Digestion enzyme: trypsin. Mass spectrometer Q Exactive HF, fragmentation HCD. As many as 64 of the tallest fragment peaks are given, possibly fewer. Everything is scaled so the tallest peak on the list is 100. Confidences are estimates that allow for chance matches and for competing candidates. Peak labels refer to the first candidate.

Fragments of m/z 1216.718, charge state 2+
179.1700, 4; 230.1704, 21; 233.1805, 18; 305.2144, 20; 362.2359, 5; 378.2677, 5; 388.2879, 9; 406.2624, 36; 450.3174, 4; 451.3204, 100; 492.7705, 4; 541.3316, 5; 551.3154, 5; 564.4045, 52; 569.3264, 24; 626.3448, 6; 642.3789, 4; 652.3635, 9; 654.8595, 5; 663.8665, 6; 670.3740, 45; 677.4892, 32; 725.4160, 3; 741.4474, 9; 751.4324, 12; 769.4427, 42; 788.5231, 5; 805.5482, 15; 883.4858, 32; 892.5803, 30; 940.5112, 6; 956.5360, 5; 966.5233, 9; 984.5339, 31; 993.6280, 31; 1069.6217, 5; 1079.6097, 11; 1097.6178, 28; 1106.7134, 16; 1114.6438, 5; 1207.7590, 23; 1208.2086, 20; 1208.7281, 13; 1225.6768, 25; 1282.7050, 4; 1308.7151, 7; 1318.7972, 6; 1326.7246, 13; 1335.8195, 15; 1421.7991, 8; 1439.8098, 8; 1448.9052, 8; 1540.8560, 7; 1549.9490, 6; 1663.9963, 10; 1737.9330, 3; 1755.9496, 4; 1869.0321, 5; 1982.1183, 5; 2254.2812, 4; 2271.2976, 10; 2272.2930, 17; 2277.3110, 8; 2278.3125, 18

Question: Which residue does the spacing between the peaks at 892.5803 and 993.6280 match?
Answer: The difference is 101.0477, which corresponds to threonine (T), residue mass 101.0477.

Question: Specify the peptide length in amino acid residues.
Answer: Residues: 16.

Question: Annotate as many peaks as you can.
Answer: 451.3204 y1 +K(+304.21) | 564.4045 y2 +L | 677.4892 y3 +L | 805.5482 y4 +Q | 892.5803 y5 +S | 993.6280 y6 +T | 1106.7134 y7 +L | 1207.7590 y8 +T | 1335.8195 y9 +Q | 1448.9052 y10 +L | 1549.9490 y11 +T | 1663.9963 y12 +N | 406.2624 b1 +(+304.21)-T | 569.3264 b2 +Y | 670.3740 b3 +T | 769.4427 b4 +V | 883.4858 b5 +N | 984.5339 b6 +T | 1097.6178 b7 +L | 1225.6768 b8 +Q | 1326.7246 b9 +T | 1439.8098 b10 +L | 1540.8560 b11 +T | 1755.9496 b13 +SQ | 1869.0321 b14 +L | 1982.1183 b15 +L | 788.5231 y4-NH3 | 1318.7972 y9-NH3 | 551.3154 b2-H2O | 652.3635 b3-H2O | 751.4324 b4-H2O | 966.5233 b6-H2O | 1079.6097 b7-H2O | 1308.7151 b9-H2O | 1421.7991 b10-H2O | 1737.9330 b13-H2O | 378.2677 a1 | 541.3316 a2 | 642.3789 a3 | 741.4474 a4 | 956.5360 a6 | 1069.6217 a7 | 1208.2086 p-NH3 2+ | 305.2144 cleaved tag

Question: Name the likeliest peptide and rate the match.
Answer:
1) (+304.21)-TYTVNTLQTLTSQLLK(+304.21), 0.99

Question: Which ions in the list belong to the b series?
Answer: b1, b2, b3, b4, b5, b6, b7, b8, b9, b10, b11, b13, b14 and b15.